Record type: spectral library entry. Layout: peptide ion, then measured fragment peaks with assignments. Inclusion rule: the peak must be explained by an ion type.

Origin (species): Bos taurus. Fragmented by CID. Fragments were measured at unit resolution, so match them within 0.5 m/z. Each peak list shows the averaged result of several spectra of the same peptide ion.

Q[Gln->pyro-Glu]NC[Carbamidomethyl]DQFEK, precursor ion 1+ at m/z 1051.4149
386.10(28.5) <b(3)>
387.20(7.0) <b(3) isotope>
423.30(14.5) <y(3)>
483.10(2.8) <b(4)-18>
501.10(29.9) <b(4)>
502.20(3.8) <b(4) isotope>
533.30(19.5) <y(4)-18>
551.30(30.0) <y(4)>
611.20(12.6) <b(5)-18>
629.20(25.6) <b(5)>
630.30(5.4) <b(5) isotope>
758.30(16.1) <b(6)-18>
776.30(100.0) <b(6)>
777.40(13.2) <b(6) isotope>
887.30(4.3) <b(7)-18>
1033.50(24.8) <precursor-18>
1034.50(46.3) <precursor-17>
ID confidence: 0.99

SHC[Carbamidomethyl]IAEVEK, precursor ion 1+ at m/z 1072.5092
385.30(9.4) <b(3)>
498.30(9.5) <b(4)>
551.30(3.6) <b(5)-18>
569.30(15.1) <b(5)>
575.40(10.6) <y(5)>
680.30(12.6) <b(6)-18>
688.40(9.3) <y(6)>
698.40(55.3) <b(6)>
769.50(12.7) <a(7)>
779.40(19.5) <b(7)-18>
797.40(100.0) <b(7)>
848.50(22.4) <y(7)>
908.40(12.9) <b(8)-18>
926.40(78.5) <b(8)>
ID confidence: 0.99

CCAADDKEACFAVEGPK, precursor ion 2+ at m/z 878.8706
301.30(23.9) <y(3)>
412.30(10.9) <y(4)-18>
430.30(17.2) <y(4)>
561.20(6.5) <b(6)-18>
579.20(12.7) <b(6)>
589.90(19.3) <y(11)^2>
600.50(15.2) <y(6)>
638.50(10.9) <y(12)-18^2>
647.50(26.0) <y(12)^2>
705.10(18.1) <y(13)^2>
707.30(10.9) <b(7)>
740.60(14.0) <y(14)^2>
747.50(23.4) <y(7)>
748.50(9.9) <y(7) isotope>
775.90(18.9) <y(15)^2>
818.30(20.6) <b(8)-18>
836.30(34.2) <b(8)>
837.40(10.3) <b(8) isotope>
850.50(43.6) <y(8)>
851.50(21.3) <y(8) isotope>
907.40(8.9) <b(9)>
921.50(82.0) <y(9)>
922.50(31.0) <y(9) isotope>
1032.50(11.2) <y(10)-18>
1050.50(100.0) <y(10)>
1051.60(41.1) <y(10) isotope>
1178.60(37.3) <y(11)>
1179.70(20.1) <y(11) isotope>
1228.50(6.4) <b(12)>
1293.60(22.8) <y(12)>
1294.70(13.0) <y(12) isotope>
1408.80(14.4) <y(13)>
1409.70(9.8) <y(13) isotope>
ID confidence: 0.99

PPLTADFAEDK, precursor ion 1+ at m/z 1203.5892
577.40(8.8) <b(6)-18>
595.40(31.9) <b(6)>
609.30(13.8) <y(5)>
724.30(8.6) <y(6) or b(7)-18>
795.50(8.2) <b(8)-18 or y(7)>
896.40(8.1) <y(8)>
924.50(5.7) <b(9)-18>
942.50(16.9) <b(9)>
1009.50(18.6) <y(9)>
1039.40(12.0) <b(10)-18>
1057.40(100.0) <b(10)>
1185.50(78.8) <precursor-18>
ID confidence: 0.99

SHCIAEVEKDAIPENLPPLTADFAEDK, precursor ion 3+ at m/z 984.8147
462.30(2.6) <y(4)>
602.60(25.2) <y(11)^2>
641.40(2.7) <b(6)>
724.40(2.9) <y(6)>
740.40(6.5) <b(7)>
795.40(2.7) <y(7)>
819.10(16.7) <b(15)^2>
829.20(84.0) <y(15)^2>
866.80(9.5) <b(16)-18^2 or b(16)-17^2>
869.40(3.7) <b(8)>
875.80(100.0) <b(16)^2 or y(24)^3>
896.50(3.1) <y(8)>
924.20(4.4) <b(17)^2>
963.50(4.2) <b(18)-18^2>
1106.60(5.0) <y(10)>
1107.40(2.0) <y(10) isotope>
1183.40(7.2) <b(11)>
1203.60(82.2) <y(11)>
1204.60(33.0) <y(11) isotope>
1246.30(2.1) <b(23)^2>
1296.50(66.0) <b(12)>
1297.60(28.7) <b(12) isotope>
1316.70(3.2) <y(12)>
1346.10(2.7) <b(25)^2>
1364.90(5.7) <y(25)^2>
1430.70(2.3) <y(13)>
1656.80(7.3) <y(15)>
1657.80(4.9) <y(15) isotope>
1749.80(12.9) <b(16)>
1750.80(8.5) <b(16) isotope>
ID confidence: 0.99

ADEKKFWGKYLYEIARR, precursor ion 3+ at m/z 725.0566
515.40(3.0) <y(4)>
572.20(3.1) <b(5)>
620.50(32.1) <y(14)^3>
635.10(15.2) <y(10)^2>
663.40(68.4) <y(15)^3>
701.60(12.0) <y(16)^3>
801.80(100.0) <y(12)^2>
865.80(92.2) <y(13)^2>
929.80(8.2) <y(14)^2>
1000.30(7.2) <b(16)^2>
ID confidence: 0.99